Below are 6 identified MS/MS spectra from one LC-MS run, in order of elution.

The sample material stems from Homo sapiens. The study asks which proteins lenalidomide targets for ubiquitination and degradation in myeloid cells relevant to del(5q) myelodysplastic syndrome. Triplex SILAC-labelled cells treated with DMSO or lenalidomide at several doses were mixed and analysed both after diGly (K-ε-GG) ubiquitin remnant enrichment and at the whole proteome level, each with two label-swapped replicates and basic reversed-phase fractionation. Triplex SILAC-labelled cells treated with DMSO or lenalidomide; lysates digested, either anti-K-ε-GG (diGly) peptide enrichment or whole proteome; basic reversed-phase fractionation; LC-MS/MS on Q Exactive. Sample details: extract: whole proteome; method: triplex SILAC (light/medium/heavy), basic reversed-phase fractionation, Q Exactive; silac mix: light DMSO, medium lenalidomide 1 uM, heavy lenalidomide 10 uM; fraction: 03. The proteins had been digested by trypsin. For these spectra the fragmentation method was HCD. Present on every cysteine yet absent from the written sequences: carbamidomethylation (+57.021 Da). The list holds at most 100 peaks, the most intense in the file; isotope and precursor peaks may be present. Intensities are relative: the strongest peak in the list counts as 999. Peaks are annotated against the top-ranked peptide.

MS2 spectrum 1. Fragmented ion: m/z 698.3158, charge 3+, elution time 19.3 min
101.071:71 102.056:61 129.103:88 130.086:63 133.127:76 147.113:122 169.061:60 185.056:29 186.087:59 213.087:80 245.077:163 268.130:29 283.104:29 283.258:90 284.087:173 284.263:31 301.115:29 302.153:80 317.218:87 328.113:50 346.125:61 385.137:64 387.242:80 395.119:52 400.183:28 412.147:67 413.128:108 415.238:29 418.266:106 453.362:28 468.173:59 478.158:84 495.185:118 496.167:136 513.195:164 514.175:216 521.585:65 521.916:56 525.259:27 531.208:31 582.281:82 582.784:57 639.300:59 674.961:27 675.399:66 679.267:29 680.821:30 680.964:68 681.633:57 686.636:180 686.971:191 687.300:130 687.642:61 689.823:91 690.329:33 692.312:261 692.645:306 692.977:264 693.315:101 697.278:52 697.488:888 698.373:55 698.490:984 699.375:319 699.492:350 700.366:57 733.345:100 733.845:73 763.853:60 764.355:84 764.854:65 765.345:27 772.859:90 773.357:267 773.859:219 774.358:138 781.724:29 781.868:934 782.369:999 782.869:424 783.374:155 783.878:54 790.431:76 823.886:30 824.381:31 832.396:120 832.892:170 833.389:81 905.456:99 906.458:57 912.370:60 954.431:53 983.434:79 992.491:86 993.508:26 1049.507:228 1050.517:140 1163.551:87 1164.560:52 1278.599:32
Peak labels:
y1 +K: 147.113
y3 +GL: 317.218
y4 +T: 418.266
y6 +EK: 675.399
y7 +D: 790.431
y8 +D: 905.456
y9 +S: 992.491
y10 +G: 1049.507
y10^2: 525.259
y11 +N: 1163.551
y11^2: 582.281
y12^2 +N: 639.300
y13^2 +T: 689.823
y14^2 +S: 733.345
y15^2 +P: 781.868
y16^2 +T: 832.396
y18^2 +DE: 954.431
b2 +QG: 186.087
b3 +D: 301.115
b5 +ET: 531.208
y1-H2O: 129.103
y1-NH3: 130.086
y13-H2O^2: 680.821
y15-H2O^2: 772.859
y15-NH3^2: 773.357
y16-NH3^2: 823.886
b2-NH3: 169.061
b3-H2O: 283.104
b3-NH3: 284.087
b4-H2O: 412.147
b4-NH3: 413.128
b5-H2O: 513.195
b5-NH3: 514.175
b9-H2O: 912.370
a1: 101.071
prec-H2O^3: 692.312
int DE: 245.077
int DET-H2O: 328.113
int DET: 346.125
int PSTN: 400.183
E immonium: 102.056
y11^2 isotope: 582.784
y13^2 isotope: 690.329
prec-H2O^3 isotope: 692.645
prec-H2O^3 2nd isotope: 692.977
prec-H2O^3 3rd isotope: 693.315
y14^2 isotope: 733.845
y15-NH3^2 isotope: 773.859
y15-NH3^2 2nd isotope: 774.358
y15^2 isotope: 782.369
y15^2 2nd isotope: 782.869
y15^2 3rd isotope: 783.374
y16-NH3^2 isotope: 824.381
y16^2 isotope: 832.892
y16^2 2nd isotope: 833.389
y8 isotope: 906.458
y10 isotope: 1050.517
y11 isotope: 1164.560
Top hit: QGDETPSTNNGSDDEKTGLK
How sure: 0.99

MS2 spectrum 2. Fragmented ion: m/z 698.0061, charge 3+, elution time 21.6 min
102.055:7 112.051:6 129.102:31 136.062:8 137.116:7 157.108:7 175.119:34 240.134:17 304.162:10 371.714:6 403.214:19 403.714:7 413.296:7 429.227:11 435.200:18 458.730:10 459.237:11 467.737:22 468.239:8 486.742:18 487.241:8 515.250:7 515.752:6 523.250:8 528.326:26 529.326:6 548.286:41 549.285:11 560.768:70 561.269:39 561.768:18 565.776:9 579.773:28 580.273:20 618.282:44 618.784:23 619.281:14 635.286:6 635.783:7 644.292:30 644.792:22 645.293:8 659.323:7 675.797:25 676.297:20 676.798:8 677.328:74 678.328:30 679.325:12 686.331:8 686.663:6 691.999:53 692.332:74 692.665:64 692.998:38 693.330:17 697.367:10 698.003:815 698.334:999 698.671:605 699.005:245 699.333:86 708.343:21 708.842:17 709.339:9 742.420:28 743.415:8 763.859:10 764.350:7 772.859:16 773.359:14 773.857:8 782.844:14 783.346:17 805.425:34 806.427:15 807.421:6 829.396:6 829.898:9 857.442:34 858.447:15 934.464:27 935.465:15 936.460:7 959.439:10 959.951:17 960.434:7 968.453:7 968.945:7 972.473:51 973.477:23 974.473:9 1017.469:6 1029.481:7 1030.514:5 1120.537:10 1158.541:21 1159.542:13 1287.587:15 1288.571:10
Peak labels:
y1 +R: 175.119
y2 +E: 304.162
y3 +M: 435.200
y4 +L: 548.286
y5 +E: 677.328
y6 +K: 805.425
y6^2: 403.214
y7 +E: 934.464
y7^2: 467.737
y9 +GE: 1120.537
y9^2: 560.768
y10^2 +D: 618.282
y11^2 +D: 675.797
y13^2 +VD: 782.844
y16^2 +KKD: 968.453
b3 +RKK: 413.296
b4 +D: 528.326
b6 +VD: 742.420
b6^2: 371.714
b7 +D: 857.442
b7^2: 429.227
b8 +D: 972.473
b8^2: 486.742
b9 +G: 1029.481
b9^2: 515.250
b10 +E: 1158.541
b10^2: 579.773
b11 +E: 1287.587
b11^2: 644.292
b12^2 +K: 708.343
b13^2 +E: 772.859
b14^2 +L: 829.396
b16^2 +ME: 959.439
y1-H2O: 157.108
y5-H2O: 659.323
y7-H2O^2: 458.730
y8-H2O^2: 523.250
y16-NH3^2: 959.951
b11-H2O^2: 635.286
b11-NH3^2: 635.783
b13-H2O^2: 763.859
b13-NH3^2: 764.350
prec-H2O^3: 691.999
prec-NH3^3: 692.332
prec^3: 698.003
E immonium: 102.055
y6^2 isotope: 403.714
y7-H2O^2 isotope: 459.237
y7^2 isotope: 468.239
b8^2 isotope: 487.241
b9^2 isotope: 515.752
b4 isotope: 529.326
y4 isotope: 549.285
y9^2 isotope: 561.269
y9^2 2nd isotope: 561.768
b10^2 isotope: 580.273
y10^2 isotope: 618.784
y10^2 2nd isotope: 619.281
b11^2 isotope: 644.792
b11^2 2nd isotope: 645.293
y11^2 isotope: 676.297
y11^2 2nd isotope: 676.798
y5 isotope: 678.328
prec-NH3^3 isotope: 692.665
prec-NH3^3 2nd isotope: 692.998
prec-NH3^3 3rd isotope: 693.330
prec^3 isotope: 698.334
prec^3 2nd isotope: 698.671
prec^3 3rd isotope: 699.005
b12^2 isotope: 708.842
b12^2 2nd isotope: 709.339
b13^2 isotope: 773.359
b13^2 2nd isotope: 773.857
y13^2 isotope: 783.346
y6 isotope: 806.427
b14^2 isotope: 829.898
b7 isotope: 858.447
y7 isotope: 935.465
y7 2nd isotope: 936.460
b8 isotope: 973.477
b8 2nd isotope: 974.473
b10 isotope: 1159.542
Top hit: RKKDVDDDGEEKELMER
How sure: 0.99

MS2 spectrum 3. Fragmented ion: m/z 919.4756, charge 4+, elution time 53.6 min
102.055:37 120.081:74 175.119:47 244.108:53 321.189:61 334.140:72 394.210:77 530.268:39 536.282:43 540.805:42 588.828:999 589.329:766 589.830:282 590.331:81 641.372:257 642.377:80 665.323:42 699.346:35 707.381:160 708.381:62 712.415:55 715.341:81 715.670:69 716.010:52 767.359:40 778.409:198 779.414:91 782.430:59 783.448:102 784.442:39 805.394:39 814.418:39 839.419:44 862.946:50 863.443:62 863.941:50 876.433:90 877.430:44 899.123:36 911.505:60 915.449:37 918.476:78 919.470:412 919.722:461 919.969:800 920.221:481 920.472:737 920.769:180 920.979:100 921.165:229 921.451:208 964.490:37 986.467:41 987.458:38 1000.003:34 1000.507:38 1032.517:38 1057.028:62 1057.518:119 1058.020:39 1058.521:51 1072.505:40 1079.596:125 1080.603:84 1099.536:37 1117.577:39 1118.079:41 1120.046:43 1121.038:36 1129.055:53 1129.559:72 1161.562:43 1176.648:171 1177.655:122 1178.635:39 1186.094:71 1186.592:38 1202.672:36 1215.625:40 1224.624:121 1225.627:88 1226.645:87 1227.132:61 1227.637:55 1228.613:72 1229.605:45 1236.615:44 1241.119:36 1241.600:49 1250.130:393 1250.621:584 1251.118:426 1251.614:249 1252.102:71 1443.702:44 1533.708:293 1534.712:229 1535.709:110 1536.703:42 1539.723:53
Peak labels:
y1 +R: 175.119
y6: 641.372
y6^2: 321.189
y7 +A: 712.415
y8 +A: 783.448
y9 +Q: 911.505
y11 +PA: 1079.596
y12 +P: 1176.648
y12^2: 588.828
y17^2: 839.419
b5: 530.268
b10: 986.467
b11 +L: 1099.536
b12 +E: 1228.613
b13^2 +T: 665.323
b21^2: 1057.028
b23^2 +GS: 1129.055
b25^2 +LE: 1250.130
y25-NH3^2: 1215.625
b16-NH3: 1539.723
b23-H2O^2: 1120.046
b25-H2O^2: 1241.119
b25-NH3^2: 1241.600
prec^4: 919.470
prec^3: 1225.627
int PPAQ: 394.210
int PPAQAA: 536.282
E immonium: 102.055
y12^2 isotope: 589.329
y12^2 2nd isotope: 589.830
y12^2 3rd isotope: 590.331
y6 isotope: 642.377
prec^4 isotope: 919.722
prec^4 2nd isotope: 919.969
prec^4 3rd isotope: 920.221
y11 isotope: 1080.603
b23^2 isotope: 1129.559
y12 isotope: 1177.655
b25^2 isotope: 1250.621
b25^2 2nd isotope: 1251.118
b25^2 3rd isotope: 1251.614
Top hit: ASQSRPNSSALETLGGEKLAN(+0.98)GSLEPPAQAAPGPSKR
How sure: 0.99

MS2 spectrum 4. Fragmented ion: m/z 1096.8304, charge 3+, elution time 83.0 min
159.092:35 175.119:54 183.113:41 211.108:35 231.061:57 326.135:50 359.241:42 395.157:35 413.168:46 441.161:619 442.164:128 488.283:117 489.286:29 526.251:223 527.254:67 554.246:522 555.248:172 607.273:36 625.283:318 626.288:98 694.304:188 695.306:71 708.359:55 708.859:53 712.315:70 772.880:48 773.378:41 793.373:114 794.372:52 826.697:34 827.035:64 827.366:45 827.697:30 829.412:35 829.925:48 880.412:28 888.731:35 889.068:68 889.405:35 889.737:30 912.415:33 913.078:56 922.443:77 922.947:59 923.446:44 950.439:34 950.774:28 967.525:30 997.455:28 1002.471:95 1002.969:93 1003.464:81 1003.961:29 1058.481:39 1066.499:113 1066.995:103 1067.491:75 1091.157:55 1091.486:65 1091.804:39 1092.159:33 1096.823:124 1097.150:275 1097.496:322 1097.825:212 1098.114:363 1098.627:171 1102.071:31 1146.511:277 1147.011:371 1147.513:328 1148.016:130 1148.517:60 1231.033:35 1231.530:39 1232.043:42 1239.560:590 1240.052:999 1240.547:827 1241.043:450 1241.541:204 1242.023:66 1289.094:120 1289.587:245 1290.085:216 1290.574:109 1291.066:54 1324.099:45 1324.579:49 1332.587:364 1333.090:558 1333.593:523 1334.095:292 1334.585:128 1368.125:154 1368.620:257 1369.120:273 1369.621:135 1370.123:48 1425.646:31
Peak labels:
y1 +R: 175.119
y3 +AL: 359.241
y4 +E: 488.283
y7 +NYD: 880.412
y9 +HE: 1146.511
y11^2 +LR: 708.359
y12^2 +E: 772.880
y13^2 +L: 829.412
y15^2 +GE: 922.443
y16^2 +C: 1002.471
y17^2 +Q: 1066.499
y19^2 +WC: 1239.560
y20^2 +V: 1289.094
y21^2 +S: 1332.587
y22^2 +A: 1368.125
b2 +(-17.03)-QV: 211.108
b3 +D: 326.135
b4 +D: 441.161
b5 +L: 554.246
b6 +A: 625.283
b7 +S: 712.315
b9 +VW: 997.455
y19-NH3^2: 1231.033
y21-NH3^2: 1324.099
b6-H2O: 607.273
b7-H2O: 694.304
b8-H2O: 793.373
a2: 183.113
a4: 413.168
a5: 526.251
prec-NH3^3: 1091.157
prec^3: 1096.823
int DD: 231.061
W immonium: 159.092
b4 isotope: 442.164
y4 isotope: 489.286
a5 isotope: 527.254
b5 isotope: 555.248
b6 isotope: 626.288
b7-H2O isotope: 695.306
y11^2 isotope: 708.859
y12^2 isotope: 773.378
b8-H2O isotope: 794.372
y15^2 isotope: 922.947
y15^2 2nd isotope: 923.446
y16^2 isotope: 1002.969
y16^2 2nd isotope: 1003.464
y16^2 3rd isotope: 1003.961
y17^2 isotope: 1066.995
y17^2 2nd isotope: 1067.491
prec-NH3^3 isotope: 1091.486
prec^3 isotope: 1097.150
y9 isotope: 1147.513
y9 2nd isotope: 1148.517
y19-NH3^2 isotope: 1231.530
y19^2 isotope: 1240.052
y19^2 2nd isotope: 1240.547
y19^2 3rd isotope: 1241.043
y20^2 isotope: 1289.587
y20^2 2nd isotope: 1290.085
y21^2 isotope: 1333.090
y21^2 2nd isotope: 1333.593
y21^2 3rd isotope: 1334.095
y22^2 isotope: 1368.620
y22^2 2nd isotope: 1369.120
y22^2 3rd isotope: 1369.621
Top hit: (-17.03)-QVDDLASVWCQCGELELRHENYDEALR
How sure: 0.99

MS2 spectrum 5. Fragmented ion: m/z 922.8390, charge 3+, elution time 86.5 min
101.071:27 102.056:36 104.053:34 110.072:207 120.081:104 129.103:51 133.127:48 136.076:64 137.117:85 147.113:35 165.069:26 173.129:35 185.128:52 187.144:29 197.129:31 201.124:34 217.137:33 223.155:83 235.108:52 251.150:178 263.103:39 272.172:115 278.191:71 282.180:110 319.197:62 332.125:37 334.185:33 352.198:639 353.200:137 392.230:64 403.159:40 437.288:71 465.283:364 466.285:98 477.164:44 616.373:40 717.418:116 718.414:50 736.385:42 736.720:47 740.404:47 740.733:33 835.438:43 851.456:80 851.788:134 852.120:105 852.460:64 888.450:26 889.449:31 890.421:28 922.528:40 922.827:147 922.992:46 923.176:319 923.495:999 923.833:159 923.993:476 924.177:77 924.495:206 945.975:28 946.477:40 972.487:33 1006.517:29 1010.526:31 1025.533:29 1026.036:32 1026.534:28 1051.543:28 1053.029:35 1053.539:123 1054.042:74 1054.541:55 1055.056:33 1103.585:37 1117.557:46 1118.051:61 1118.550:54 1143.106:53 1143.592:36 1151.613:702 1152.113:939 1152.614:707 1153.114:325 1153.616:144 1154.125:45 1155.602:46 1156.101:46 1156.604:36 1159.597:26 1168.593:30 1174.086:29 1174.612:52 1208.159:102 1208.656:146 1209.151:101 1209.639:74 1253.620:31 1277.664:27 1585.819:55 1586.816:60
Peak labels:
y1 +K: 147.113
y3 +TA: 319.197
y6 +PSI: 616.373
y7 +T: 717.418
y20^2: 1053.539
y22^2 +PV: 1151.613
y23^2 +L: 1208.159
y24^3 +H: 851.456
b3 +TLH: 352.198
b4 +L: 465.283
b19^2: 1025.533
y1-H2O: 129.103
y2-NH3: 201.124
y22-NH3^2: 1143.106
b2-H2O: 197.129
b3-H2O: 334.185
b22-NH3^2: 1159.597
a2: 187.144
a4: 437.288
int LH-CO: 223.155
int LH: 251.150
H immonium: 110.072
b3 isotope: 353.200
b4 isotope: 466.285
y24^3 isotope: 851.788
y24^3 2nd isotope: 852.120
y24^3 3rd isotope: 852.460
b19^2 isotope: 1026.036
b19^2 2nd isotope: 1026.534
y20^2 isotope: 1054.042
y20^2 2nd isotope: 1054.541
y22^2 isotope: 1152.113
y22^2 2nd isotope: 1152.614
y22^2 3rd isotope: 1153.114
y23^2 isotope: 1208.656
y23^2 2nd isotope: 1209.151
Top hit: TLHLPVSTTLSDVLDRVSDTPSITAK
How sure: 0.90

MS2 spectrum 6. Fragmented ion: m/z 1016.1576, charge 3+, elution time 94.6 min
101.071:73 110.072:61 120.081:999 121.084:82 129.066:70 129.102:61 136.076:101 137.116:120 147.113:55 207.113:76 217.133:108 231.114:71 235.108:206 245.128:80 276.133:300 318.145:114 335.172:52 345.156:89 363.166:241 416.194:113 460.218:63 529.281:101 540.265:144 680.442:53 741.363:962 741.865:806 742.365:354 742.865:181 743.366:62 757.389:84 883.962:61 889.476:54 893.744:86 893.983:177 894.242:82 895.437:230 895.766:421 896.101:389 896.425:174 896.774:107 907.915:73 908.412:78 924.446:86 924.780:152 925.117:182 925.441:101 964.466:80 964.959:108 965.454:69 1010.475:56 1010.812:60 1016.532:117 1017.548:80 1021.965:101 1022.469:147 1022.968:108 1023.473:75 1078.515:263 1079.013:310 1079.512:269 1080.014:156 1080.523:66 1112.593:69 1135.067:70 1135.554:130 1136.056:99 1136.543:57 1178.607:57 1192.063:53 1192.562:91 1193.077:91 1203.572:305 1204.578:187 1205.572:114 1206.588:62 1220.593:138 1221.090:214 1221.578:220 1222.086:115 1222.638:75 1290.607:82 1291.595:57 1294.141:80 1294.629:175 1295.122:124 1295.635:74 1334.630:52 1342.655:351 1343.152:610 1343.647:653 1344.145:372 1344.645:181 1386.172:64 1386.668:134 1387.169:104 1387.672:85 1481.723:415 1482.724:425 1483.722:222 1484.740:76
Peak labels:
y1 +K: 147.113
y4 +TYE: 540.265
y12: 1481.723
y12^2: 741.363
y15^2 +SMD: 907.915
y16^2 +L: 964.466
y17^2 +D: 1021.965
y18^2 +I: 1078.515
y19^2 +I: 1135.067
y20^2 +N: 1192.063
y21^2 +G: 1220.593
y22^2 +F: 1294.141
y23^2 +P: 1342.655
y24^3 +S: 924.446
b2 +GA: 129.066
b3 +F: 276.133
b4 +S: 363.166
b5 +P: 460.218
b25^2: 1386.172
y1-H2O: 129.102
b4-H2O: 345.156
a2: 101.071
a4: 335.172
int FS-CO: 207.113
int PF-CO: 217.133
int FS: 235.108
int PF: 245.128
int PFGN: 416.194
int PFGNI: 529.281
F immonium: 120.081
Y immonium: 136.076
F immonium isotope: 121.084
y12^2 isotope: 741.865
y12^2 2nd isotope: 742.365
y12^2 3rd isotope: 742.865
y15^2 isotope: 908.412
y24^3 isotope: 924.780
y24^3 2nd isotope: 925.117
y16^2 isotope: 964.959
y16^2 2nd isotope: 965.454
y17^2 isotope: 1022.469
y17^2 2nd isotope: 1022.968
y17^2 3rd isotope: 1023.473
y18^2 isotope: 1079.013
y18^2 2nd isotope: 1079.512
y18^2 3rd isotope: 1080.014
y20^2 isotope: 1192.562
y21^2 isotope: 1221.090
y23^2 isotope: 1343.152
y23^2 2nd isotope: 1343.647
y23^2 3rd isotope: 1344.145
b25^2 isotope: 1386.668
b25^2 2nd isotope: 1387.169
b25^2 3rd isotope: 1387.672
y12 isotope: 1482.724
y12 2nd isotope: 1483.722
Top hit: GAFSPFGNIIDLSMDPPRNCAFVTYEK
How sure: 0.99